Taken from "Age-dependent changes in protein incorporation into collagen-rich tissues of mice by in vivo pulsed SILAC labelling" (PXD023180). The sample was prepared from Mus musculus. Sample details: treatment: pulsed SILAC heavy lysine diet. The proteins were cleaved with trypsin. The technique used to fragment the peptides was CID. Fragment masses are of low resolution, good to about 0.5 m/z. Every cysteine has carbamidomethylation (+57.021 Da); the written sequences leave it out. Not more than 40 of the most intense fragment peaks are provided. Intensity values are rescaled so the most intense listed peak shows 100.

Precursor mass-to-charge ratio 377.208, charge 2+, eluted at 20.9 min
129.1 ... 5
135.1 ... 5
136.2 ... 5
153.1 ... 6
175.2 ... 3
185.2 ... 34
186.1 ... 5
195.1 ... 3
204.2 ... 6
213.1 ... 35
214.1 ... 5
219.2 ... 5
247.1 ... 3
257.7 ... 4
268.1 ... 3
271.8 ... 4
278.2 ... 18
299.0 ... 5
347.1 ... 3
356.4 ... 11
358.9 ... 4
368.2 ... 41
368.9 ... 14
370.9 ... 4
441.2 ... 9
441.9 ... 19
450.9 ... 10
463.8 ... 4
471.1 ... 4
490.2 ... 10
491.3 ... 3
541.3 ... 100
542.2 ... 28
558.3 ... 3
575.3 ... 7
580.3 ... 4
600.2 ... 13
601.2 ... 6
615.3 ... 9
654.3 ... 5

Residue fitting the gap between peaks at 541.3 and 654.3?
The step is 113.0; leucine or isoleucine (L/I) has residue mass 113.1 and matches it.

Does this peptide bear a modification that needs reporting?
Yes, report a heavy SILAC label on K7.

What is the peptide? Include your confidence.
1) VLSGEDK[Label:13C(6)] 0.95

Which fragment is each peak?
135.1	y1-H2O
153.1	y1
185.2	a2
195.1	b2-H2O
213.1	b2
268.1	y2
368.2	precursor-H2O++
541.3	y5
542.2	y5 M+1
654.3	y6